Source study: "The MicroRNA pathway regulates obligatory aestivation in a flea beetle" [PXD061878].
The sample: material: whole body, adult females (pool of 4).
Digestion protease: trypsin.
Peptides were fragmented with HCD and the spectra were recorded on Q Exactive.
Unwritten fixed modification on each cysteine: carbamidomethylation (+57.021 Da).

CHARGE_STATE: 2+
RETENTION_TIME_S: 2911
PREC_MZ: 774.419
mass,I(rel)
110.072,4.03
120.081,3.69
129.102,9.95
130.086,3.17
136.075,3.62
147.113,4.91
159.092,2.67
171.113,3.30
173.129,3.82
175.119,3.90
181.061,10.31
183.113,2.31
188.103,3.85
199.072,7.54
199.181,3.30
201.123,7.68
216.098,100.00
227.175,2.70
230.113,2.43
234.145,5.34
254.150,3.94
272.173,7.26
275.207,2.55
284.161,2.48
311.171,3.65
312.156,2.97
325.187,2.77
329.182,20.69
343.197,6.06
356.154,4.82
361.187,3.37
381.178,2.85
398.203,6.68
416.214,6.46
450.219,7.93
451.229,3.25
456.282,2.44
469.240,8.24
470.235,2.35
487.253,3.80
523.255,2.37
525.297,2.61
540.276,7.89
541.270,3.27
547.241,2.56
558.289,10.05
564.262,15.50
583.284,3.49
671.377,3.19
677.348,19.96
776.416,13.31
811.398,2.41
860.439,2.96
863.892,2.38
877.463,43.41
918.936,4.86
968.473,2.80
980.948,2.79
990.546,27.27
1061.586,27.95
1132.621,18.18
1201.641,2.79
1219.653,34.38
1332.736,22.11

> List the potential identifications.
SQLSAAITVLNSESK
P(correct): 0.99

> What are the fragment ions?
{"y1-H2O+": 129.102, "y1-NH3+": 130.086, "y1+": 147.113, "internal LS-CO": 173.129, "internal LS-H2O": 183.113, "a2+": 188.103, "b2-NH3+": 199.072, "internal LS": 201.123, "b2+": 216.098, "internal SAA": 230.113, "y2+": 234.145, "b3-H2O+": 311.171, "b3-NH3+": 312.156, "b3+": 329.182, "internal LSAA": 343.197, "b4-H2O+": 398.203, "b4+": 416.214, "y4+": 450.219, "b5-H2O+": 469.240, "b5+": 487.253, "b6-H2O+": 540.276, "y5-NH3+": 547.241, "b6+": 558.289, "y5+": 564.262, "b7+": 671.377, "y6+": 677.348, "y7+": 776.416, "y8-NH3+": 860.439, "y8+": 877.463, "y9+": 990.546, "y10+": 1061.586, "y11+": 1132.621, "y12-H2O+": 1201.641, "y12+": 1219.653, "y13+": 1332.736}

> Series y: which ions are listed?
y1, y2, y4, y5, y6, y7, y8, y9, y10, y11, y12 and y13.

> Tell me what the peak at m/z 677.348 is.
Ion y6+ is the peak at m/z 677.348: the last 6 residues (LNSESK), charge 1+.

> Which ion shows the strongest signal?
The signal at m/z 216.098 is annotated b2+: the first 2 residues (SQ), charge 1+.